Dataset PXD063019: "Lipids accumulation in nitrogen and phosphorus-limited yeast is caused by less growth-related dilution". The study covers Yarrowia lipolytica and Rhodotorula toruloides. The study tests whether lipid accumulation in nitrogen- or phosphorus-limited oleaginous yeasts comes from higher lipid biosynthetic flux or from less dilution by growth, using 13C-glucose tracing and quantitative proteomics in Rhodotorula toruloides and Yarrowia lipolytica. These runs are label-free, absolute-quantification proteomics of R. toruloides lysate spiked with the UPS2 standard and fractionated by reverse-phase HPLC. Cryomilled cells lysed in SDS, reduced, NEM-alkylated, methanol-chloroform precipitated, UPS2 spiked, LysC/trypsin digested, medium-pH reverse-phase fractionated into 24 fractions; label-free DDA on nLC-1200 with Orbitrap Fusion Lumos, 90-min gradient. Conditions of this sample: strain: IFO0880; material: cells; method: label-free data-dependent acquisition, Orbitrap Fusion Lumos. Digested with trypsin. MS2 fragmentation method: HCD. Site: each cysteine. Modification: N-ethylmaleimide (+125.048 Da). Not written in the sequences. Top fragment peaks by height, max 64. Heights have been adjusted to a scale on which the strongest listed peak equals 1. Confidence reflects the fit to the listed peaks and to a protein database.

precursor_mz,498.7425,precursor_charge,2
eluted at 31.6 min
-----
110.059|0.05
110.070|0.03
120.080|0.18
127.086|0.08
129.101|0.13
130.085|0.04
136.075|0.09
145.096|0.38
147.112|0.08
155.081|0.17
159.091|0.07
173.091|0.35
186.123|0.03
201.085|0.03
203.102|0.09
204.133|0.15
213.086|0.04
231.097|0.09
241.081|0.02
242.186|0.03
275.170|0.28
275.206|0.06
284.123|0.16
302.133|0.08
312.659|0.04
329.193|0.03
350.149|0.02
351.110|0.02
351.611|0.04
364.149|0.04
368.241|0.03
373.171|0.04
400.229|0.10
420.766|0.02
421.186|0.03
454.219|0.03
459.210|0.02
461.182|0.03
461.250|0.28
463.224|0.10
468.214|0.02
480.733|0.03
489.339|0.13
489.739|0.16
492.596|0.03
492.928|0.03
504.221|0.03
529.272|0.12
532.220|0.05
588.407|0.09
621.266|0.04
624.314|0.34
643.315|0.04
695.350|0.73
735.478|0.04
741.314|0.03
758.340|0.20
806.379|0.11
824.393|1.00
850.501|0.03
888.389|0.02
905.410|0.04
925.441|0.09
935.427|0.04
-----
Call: ATEAYWAGK
P(correct): 0.99
Mods: none | Elemental formula: C46H65N11O14
What each peak is:
824.393	y(7)
695.350	y(6)
145.096	a(2)
173.091	b(2)
624.314	y(5)
461.250	y(4)
275.170	y(3)
155.081	b(2)-H2O
284.123	b(3)-H2O
489.739	prec-H2O++
204.133	y(2)
129.101	y(1)-H2O
806.379	y(7)-H2O
463.224	y(8)++
925.441	y(8)
203.102	internal-TE-CO
231.097	internal-TE
136.075	imm. Y
147.112	y(1)
302.133	b(3)
159.091	imm. W
373.171	b(4)
130.085	y(1)-NH3
364.149	internal-EAY
312.659	y(5)++
213.086	internal-TE-H2O
201.085	internal-EA
454.219	y(8)-H2O++
421.186	internal-AYW
186.123	y(2)-H2O
350.149	internal-YW